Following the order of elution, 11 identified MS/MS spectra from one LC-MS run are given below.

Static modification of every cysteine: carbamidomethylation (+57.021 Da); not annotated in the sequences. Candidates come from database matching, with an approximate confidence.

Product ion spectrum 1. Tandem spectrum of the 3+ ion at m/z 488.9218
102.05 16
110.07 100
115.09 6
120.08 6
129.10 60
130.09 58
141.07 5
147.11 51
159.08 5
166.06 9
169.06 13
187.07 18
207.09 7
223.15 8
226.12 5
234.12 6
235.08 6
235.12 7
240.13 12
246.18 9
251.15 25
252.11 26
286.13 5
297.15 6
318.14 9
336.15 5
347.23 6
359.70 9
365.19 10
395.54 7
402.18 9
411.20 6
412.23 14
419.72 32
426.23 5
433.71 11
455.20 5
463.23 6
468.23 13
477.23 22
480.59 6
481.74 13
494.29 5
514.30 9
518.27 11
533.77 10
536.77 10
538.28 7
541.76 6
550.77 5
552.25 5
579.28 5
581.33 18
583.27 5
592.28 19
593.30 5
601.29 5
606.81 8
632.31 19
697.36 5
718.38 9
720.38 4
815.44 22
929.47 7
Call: EGVLHNPHSFTVK
Probability correct: 99%
Also possible: n/a
Calculated monoisotopic mass: 1463.7521 Da
Intensity explained: 69%
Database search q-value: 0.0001
Source protein: Rhamnogalacturonan lyase domain-containing protein (NITMOv2_3655, A0A0K2GHF5)
Taxon: Nitrospira moscoviensis
Peak labels:
102.05,a1
110.07,H immonium
120.08,F immonium
129.10,y1-H2O
130.09,y1-NH3
147.11,y1
159.08,a2
169.06,b2-H2O
187.07,b2
223.15,int. LH-CO
235.12,int. PH
246.18,y2
251.15,int. LH
252.11,int. HN
286.13,b3
318.14,int. SFT-H2O
336.15,int. SFT
347.23,y3
359.70,y6++
365.19,int. LHN
433.71,b8-H2O++
477.23,b9-H2O++
494.29,y4
518.27,b5-H2O
533.77,y9++
550.77,b10-H2O++
581.33,y5
601.29,b11-H2O++
632.31,b6-H2O
718.38,y6
815.44,y7
929.47,y8

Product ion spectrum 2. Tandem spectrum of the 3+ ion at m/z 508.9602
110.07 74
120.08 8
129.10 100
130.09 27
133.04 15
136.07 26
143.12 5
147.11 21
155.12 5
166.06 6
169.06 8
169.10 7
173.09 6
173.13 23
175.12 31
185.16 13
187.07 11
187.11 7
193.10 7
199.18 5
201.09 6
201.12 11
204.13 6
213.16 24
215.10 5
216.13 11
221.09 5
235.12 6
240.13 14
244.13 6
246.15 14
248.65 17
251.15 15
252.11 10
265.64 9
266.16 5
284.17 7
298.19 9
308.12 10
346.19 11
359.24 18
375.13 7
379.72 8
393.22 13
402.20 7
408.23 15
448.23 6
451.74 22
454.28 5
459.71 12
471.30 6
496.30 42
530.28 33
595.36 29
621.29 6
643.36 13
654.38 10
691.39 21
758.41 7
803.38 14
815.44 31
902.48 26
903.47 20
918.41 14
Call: SKAEIDKVSLGLHK
Probability correct: 90%
Also possible: n/a
Calculated monoisotopic mass: 1523.8671 Da
Intensity explained: 26%
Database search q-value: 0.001
Source protein: Elongation factor G (fusA, A0A0K2GC98)
Taxon: Nitrospira moscoviensis
Peak labels:
110.07,H immonium
129.10,y1-H2O
130.09,y1-NH3
147.11,y1
216.13,b2
266.16,y2-H2O
284.17,y2
454.28,y4
654.38,y6

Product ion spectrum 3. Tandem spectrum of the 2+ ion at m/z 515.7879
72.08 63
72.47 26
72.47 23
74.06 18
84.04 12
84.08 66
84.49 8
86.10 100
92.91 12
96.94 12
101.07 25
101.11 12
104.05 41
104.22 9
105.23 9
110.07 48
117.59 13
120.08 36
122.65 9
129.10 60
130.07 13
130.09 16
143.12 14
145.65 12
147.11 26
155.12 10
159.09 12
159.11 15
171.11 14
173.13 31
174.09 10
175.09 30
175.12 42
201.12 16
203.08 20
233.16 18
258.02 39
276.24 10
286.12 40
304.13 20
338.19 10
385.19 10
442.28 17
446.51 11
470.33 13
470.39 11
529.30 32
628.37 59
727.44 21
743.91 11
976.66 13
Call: MATVVSPVAR
Probability correct: 99%
Also possible: n/a
Calculated monoisotopic mass: 1029.5641 Da
Intensity explained: 33%
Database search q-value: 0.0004
Source protein: Phosphodiesterase/alkaline phosphatase D (NITMOv2_0926, A0A0K2G8U6)
Taxon: Nitrospira moscoviensis
Peak labels:
72.08,V immonium
74.06,T immonium
104.05,M immonium
175.09,a2
175.12,y1
203.08,b2
286.12,b3-H2O
304.13,b3
442.28,y4
529.30,y5
628.37,y6
727.44,y7

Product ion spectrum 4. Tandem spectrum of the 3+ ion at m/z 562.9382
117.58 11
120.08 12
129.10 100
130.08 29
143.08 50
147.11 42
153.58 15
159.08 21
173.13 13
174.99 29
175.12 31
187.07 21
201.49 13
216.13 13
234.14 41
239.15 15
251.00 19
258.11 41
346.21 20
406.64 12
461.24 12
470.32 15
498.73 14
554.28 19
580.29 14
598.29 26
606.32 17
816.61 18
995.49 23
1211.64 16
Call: AADAM(ox)TGLTQLHDAQK
Probability correct: 90%
Also possible: n/a
Calculated monoisotopic mass: 1685.8043 Da
Intensity explained: 51%
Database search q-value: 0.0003
Source protein: Molybdopterin molybdenumtransferase (moeA, A0A0K2GGH8)
Taxon: Nitrospira moscoviensis
Peak labels:
129.10,y1-H2O
130.08,y1-NH3
143.08,b2
147.11,y1
258.11,b3
346.21,y3
461.24,y4
580.29,y5-H2O
598.29,y5
606.32,y11++
1211.64,y11

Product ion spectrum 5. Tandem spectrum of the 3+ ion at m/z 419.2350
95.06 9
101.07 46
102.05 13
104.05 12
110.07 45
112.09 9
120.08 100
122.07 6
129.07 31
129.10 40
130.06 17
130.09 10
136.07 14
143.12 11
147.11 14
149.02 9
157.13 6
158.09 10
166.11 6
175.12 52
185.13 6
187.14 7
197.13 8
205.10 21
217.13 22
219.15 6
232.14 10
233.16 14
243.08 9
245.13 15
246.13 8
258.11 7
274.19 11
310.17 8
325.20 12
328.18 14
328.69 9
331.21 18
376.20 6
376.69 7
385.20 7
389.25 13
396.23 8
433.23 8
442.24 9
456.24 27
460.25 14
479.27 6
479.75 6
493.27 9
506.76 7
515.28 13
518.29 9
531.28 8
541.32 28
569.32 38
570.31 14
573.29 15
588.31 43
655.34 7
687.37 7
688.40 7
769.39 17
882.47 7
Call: RPAMLVGAEVGR
Probability correct: 99%
Also possible: n/a
Calculated monoisotopic mass: 1254.6867 Da
Intensity explained: 32%
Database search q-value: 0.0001
Source protein: Pyruvate decarboxylase (cfp, A0A0K2GF34)
Taxon: Nitrospira moscoviensis
Peak labels:
102.05,E immonium
104.05,M immonium
112.09,R-NH3 immonium
158.09,y1-NH3
175.12,y1
232.14,y2
258.11,int. GAE
325.20,b3
331.21,y3
442.24,y4-H2O
456.24,b4
460.25,y4
531.28,y5
541.32,a5
569.32,b5
588.31,y6
687.37,y7

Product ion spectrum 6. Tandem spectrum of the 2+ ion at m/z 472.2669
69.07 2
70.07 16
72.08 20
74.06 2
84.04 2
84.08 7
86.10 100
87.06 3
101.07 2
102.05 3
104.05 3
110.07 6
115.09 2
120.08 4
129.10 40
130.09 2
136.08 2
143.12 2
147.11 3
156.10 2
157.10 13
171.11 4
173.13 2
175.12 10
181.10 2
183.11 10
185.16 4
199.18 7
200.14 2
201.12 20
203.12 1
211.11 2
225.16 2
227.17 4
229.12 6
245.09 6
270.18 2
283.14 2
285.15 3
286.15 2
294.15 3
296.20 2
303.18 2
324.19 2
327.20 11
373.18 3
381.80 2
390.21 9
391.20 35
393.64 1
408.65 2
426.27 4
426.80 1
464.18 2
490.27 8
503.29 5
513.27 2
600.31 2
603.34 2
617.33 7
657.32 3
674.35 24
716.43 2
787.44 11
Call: GVLGNLSQR
Probability correct: 99%
Also possible: n/a
Calculated monoisotopic mass: 942.5247 Da
Intensity explained: 66%
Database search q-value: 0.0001
Source protein: ATP synthase gamma chain (atpG, A0A0K2G6Y5)
Taxon: Nitrospira moscoviensis
Peak labels:
72.08,V immonium
84.04,Q-NH3 immonium
86.10,L/I immonium
87.06,N immonium
101.07,Q immonium
129.10,a2
143.12,int. LG-CO
157.10,b2
171.11,int. LG
173.13,int. LS-CO
175.12,y1
183.11,int. LS-H2O
201.12,int. LS
270.18,b3
285.15,int. LGN
286.15,y2-NH3
303.18,y2
327.20,b4
373.18,y3-NH3
390.21,y3
503.29,y4
600.31,y5-NH3
617.33,y5
657.32,y6-NH3
674.35,y6
787.44,y7

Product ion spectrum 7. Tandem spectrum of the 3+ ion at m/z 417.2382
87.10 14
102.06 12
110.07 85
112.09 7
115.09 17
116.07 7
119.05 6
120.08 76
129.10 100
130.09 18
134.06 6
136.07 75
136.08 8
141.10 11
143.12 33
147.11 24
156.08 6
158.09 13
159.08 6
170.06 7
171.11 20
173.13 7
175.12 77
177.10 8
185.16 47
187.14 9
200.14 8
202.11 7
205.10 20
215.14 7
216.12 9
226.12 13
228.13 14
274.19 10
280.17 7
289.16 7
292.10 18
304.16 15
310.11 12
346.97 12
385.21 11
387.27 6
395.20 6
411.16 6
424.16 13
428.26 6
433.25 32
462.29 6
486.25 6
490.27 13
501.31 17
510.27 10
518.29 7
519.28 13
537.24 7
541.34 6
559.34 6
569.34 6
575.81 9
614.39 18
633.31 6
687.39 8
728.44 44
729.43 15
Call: VLGDHNINIVR
Probability correct: 99%
Also possible: n/a
Calculated monoisotopic mass: 1248.6939 Da
Intensity explained: 37%
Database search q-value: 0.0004
Source protein: D-3-phosphoglycerate dehydrogenase (serA, A0A0K2GHQ9)
Taxon: Nitrospira moscoviensis
Peak labels:
110.07,H immonium
112.09,R-NH3 immonium
158.09,y1-NH3
175.12,y1
185.16,a2
274.19,y2
310.11,int. GDH
385.21,b4
387.27,y3
424.16,int. GDHN
433.25,y7++
501.31,y4
510.27,y9-H2O++
519.28,y9++
575.81,y10++
614.39,y5
728.44,y6

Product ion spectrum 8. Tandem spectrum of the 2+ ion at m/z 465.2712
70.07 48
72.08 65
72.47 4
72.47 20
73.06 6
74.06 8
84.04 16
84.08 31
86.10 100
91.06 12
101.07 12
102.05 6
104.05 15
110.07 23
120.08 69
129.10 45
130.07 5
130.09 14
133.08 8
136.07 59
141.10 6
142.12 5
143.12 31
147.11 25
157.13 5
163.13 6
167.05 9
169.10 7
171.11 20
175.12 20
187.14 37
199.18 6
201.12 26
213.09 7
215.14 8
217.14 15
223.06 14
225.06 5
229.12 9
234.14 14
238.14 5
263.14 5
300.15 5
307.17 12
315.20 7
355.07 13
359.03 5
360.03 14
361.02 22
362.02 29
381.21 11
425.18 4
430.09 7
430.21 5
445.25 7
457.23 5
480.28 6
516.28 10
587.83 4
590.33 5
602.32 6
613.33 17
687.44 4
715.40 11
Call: TILQAVER
Probability correct: 85%
Also possible: none of these (15%)
Calculated monoisotopic mass: 928.5342 Da
Intensity explained: 28%
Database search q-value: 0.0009
Source protein: Histidinol dehydrogenase (hisD, A0A0K2G8J1)
Taxon: Nitrospira moscoviensis
Peak labels:
72.08,V immonium
74.06,a1
84.04,E-H2O immonium
86.10,L/I immonium
101.07,Q immonium
102.05,E immonium
175.12,y1
187.14,a2
215.14,b2
300.15,int. AVE
457.23,y4-NH3
602.32,y5
715.40,y6

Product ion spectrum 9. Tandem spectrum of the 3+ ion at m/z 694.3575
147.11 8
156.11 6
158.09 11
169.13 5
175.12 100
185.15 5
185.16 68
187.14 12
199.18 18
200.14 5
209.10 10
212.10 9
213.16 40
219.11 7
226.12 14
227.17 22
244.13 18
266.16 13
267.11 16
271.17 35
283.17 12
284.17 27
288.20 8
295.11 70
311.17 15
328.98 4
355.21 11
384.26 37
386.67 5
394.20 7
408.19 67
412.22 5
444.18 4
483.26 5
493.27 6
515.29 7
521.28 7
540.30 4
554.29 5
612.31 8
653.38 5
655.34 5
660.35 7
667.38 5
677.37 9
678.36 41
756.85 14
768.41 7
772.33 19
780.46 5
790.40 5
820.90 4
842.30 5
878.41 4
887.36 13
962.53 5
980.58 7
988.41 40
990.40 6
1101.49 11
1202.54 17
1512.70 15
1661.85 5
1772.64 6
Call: VLIDKPGGVTITDCEQAHK
Probability correct: 99%
Also possible: n/a
Calculated monoisotopic mass: 2080.0623 Da
Intensity explained: 38%
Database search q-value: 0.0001
Source protein: Ribosome maturation factor RimP (yhbC, A0A0K2GJ05)
Taxon: Nitrospira moscoviensis
Peak labels:
147.11,y1
185.16,a2
212.10,int. PGG
213.16,b2
266.16,y2-H2O
283.17,int. KPG
284.17,y2
311.17,int. PGGV
355.21,y3
386.67,y6++
444.18,y7++
483.26,y4
612.31,y5
756.85,y14++
772.33,y6
780.46,b8
820.90,y15++
878.41,y16++
887.36,y7
980.58,b10
988.41,y8
1101.49,y9
1202.54,y10
1512.70,y14

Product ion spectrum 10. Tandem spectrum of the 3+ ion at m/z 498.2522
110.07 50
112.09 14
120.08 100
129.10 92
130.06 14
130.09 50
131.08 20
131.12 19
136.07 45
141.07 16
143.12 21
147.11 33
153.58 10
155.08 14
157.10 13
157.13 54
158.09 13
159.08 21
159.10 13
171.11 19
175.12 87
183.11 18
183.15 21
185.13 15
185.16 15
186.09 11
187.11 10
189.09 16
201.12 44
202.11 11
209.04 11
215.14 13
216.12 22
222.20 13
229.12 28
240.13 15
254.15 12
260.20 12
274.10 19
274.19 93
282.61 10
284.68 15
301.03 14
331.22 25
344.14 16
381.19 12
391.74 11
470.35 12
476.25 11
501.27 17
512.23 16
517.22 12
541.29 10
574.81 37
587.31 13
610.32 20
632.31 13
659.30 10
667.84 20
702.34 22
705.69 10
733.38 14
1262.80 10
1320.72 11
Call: ASDAFGGALSAVDRR
Probability correct: 90%
Also possible: n/a
Calculated monoisotopic mass: 1491.7430 Da
Intensity explained: 30%
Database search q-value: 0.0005
Source protein: UPF0102 protein NITMOv2_3562 (NITMOv2_3562, A0A0K2GGJ5)
Taxon: Nitrospira moscoviensis
Peak labels:
112.09,R-NH3 immonium
120.08,F immonium
131.08,a2
141.07,b2-H2O
158.09,y1-NH3
159.08,b2
175.12,y1
186.09,int. GGA
274.10,b3
331.22,y2
501.27,y10++
574.81,y11++
610.32,y12++
667.84,y13++
702.34,y14-H2O++

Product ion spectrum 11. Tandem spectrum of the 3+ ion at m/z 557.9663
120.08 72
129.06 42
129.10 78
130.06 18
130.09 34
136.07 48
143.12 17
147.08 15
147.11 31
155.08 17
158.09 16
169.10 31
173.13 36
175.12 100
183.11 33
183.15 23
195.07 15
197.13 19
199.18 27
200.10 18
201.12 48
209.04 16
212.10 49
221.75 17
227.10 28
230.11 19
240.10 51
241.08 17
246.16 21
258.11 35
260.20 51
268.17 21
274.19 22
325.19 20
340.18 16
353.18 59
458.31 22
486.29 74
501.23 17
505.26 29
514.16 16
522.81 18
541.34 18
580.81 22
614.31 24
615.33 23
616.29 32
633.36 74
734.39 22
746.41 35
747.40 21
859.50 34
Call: VTDQGLAQLIQTQEK
Probability correct: 99%
Also possible: n/a
Calculated monoisotopic mass: 1670.8839 Da
Intensity explained: 24%
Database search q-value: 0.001
Source protein: phenylalanine--tRNA ligase (pheT, A0A0K2G731)
Taxon: Nitrospira moscoviensis
Peak labels:
129.10,y1-H2O
130.09,y1-NH3
147.11,y1
173.13,a2
183.11,b2-H2O
201.12,b2
501.23,b5
505.26,y4
614.31,b6
616.29,y5-NH3
746.41,y6

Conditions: Source organism: Nitrospira moscoviensis. Sample conditions: run type: fraction series; strain: M-1; genome: NZ_CP011801.1; material: cells; medium: NOB mineral salts medium with nitrite; setting: membrane bioreactor, steady state; extract: soluble protein fraction, high pH reversed-phase fractionated; fraction: high pH fraction 4. Digestion was done with trypsin. These spectra were measured on Q Exactive.